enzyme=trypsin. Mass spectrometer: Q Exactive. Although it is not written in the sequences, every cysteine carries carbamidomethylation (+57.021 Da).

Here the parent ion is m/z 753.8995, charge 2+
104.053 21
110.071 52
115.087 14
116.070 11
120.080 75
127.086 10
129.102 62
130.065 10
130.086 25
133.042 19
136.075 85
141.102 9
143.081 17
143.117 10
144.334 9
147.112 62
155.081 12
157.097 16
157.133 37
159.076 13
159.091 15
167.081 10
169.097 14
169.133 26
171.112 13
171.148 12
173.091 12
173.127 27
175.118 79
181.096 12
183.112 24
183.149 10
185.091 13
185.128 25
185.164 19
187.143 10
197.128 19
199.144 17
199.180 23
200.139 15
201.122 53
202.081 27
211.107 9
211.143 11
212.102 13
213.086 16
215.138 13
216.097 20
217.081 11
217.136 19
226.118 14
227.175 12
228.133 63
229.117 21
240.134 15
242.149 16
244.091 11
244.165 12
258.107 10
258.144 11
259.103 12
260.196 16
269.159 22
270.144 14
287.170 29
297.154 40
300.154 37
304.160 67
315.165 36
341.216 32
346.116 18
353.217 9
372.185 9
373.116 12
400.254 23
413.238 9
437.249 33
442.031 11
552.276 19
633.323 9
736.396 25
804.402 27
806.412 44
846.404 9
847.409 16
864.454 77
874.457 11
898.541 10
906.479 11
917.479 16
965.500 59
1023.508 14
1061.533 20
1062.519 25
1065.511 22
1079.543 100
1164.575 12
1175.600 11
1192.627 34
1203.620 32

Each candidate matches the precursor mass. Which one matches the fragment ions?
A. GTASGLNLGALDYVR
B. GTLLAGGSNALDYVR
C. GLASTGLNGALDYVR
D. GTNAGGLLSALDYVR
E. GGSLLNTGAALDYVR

Select E (GGSLLNTGAALDYVR). Matched ions (b and y): 5 for A, 5 for B, 7 for C, 5 for D and 10 for E.

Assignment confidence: firm
Peak labels: imm. Y (136.075); y1 (175.118); b3 (202.081); internal GSL-18 (240.134); internal GSL (258.144); a4 (287.170); b4-18 (297.154); internal ALD (300.154); b4 (315.165); internal LLN (341.216); y3 (437.249); y4 (552.276); y6 (736.396); y8 (864.454); y9 (965.500); y10-18 (1061.533); y10-17 (1062.519); y10 (1079.543); y11-17 (1175.600); y11 (1192.627)